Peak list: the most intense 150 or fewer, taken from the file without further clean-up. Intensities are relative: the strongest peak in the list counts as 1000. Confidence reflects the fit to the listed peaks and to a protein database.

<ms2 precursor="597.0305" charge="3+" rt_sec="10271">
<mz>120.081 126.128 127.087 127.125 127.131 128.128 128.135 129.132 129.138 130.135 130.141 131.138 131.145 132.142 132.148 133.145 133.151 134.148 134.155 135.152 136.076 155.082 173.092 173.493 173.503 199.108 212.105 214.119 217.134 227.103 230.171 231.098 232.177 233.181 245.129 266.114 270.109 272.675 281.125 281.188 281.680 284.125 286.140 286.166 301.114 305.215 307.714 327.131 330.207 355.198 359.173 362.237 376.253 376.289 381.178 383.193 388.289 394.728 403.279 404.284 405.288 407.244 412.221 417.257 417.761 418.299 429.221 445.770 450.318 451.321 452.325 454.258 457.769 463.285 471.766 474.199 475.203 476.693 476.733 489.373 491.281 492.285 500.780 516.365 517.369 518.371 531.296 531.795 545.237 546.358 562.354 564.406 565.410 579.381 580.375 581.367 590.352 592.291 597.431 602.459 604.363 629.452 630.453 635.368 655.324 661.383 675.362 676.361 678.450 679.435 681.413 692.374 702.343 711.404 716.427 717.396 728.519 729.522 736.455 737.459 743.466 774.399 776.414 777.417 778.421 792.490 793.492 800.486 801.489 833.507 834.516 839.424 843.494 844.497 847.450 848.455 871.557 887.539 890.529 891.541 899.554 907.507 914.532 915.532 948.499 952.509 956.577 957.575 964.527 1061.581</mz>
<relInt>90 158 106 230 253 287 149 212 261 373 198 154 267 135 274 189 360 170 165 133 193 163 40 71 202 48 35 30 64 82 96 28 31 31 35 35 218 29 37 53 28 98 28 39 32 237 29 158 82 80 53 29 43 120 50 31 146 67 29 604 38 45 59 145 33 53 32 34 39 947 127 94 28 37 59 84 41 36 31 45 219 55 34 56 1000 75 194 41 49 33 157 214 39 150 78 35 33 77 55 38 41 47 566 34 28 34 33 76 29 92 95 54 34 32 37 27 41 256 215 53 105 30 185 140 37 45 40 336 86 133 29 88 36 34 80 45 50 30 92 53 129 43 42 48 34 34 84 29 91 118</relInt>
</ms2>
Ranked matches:
1. [+304.2071]-VLPEGVGPGDIK[+304.2071]	99%
Modifications: a TMTpro tag on the N-terminus and a TMTpro tag on K12
Molecular formula: C69[13C]14H139N15[15N]4O23
Calculated mass: 1788.0642 Da
Precursor error: +3.0 ppm
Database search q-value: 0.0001
Protein match: MHC class II regulatory factor RFX1 (Rfx1, P48377)
Taxon: Mus musculus
Fragment matches: 126.128 -> reporter ion, 127.125 -> reporter ion, 127.131 -> reporter ion, 128.128 -> reporter ion, 128.135 -> reporter ion, 129.132 -> reporter ion, 129.138 -> reporter ion, 130.135 -> reporter ion, 130.141 -> reporter ion, 131.138 -> reporter ion, 131.145 -> reporter ion, 132.142 -> reporter ion, 132.148 -> reporter ion, 133.145 -> reporter ion, 133.151 -> reporter ion, 134.148 -> reporter ion, 134.155 -> reporter ion, 135.152 -> reporter ion, 212.105 -> int GPG, 214.119 -> int GVG, 266.114 -> int PEG-H2O, 270.109 -> int PGD, 284.125 -> int PEG, 286.140 -> int EGV, 305.215 -> intact tag, 327.131 -> int GPGD, 376.289 -> a1, 383.193 -> int PEGV, 404.284 -> b1, 405.288 -> b1 13C, 417.257 -> y5++, 417.761 -> y5++ 13C, 445.770 -> y6++, 451.321 -> y1, 452.325 -> y1 13C, 489.373 -> a2, 517.369 -> b2, 518.371 -> b2 13C, 564.406 -> y2, 565.410 -> y2 13C, 679.435 -> y3, 736.455 -> y4, 737.459 -> y4 13C, 743.466 -> b4, 800.486 -> b5, 801.489 -> b5 13C, 833.507 -> y5, 834.516 -> y5 13C, 871.557 -> a6, 890.529 -> y6, 899.554 -> b6, 956.577 -> b7, 957.575 -> b7 13C
Another precursor seems to contribute: [+304.2071]-VLLVPGPEK[+304.2071]ET [z=3] - 630.453 -> b3, 681.413 -> y3, 729.522 -> b4, 907.507 -> y5, 964.527 -> y6, 1061.581 -> y7

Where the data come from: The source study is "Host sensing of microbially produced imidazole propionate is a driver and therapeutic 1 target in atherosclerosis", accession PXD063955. The origin of the sample is Mus musculus. Digestion protease: trypsin. Spectra from Orbitrap Fusion, fragmentation method HCD.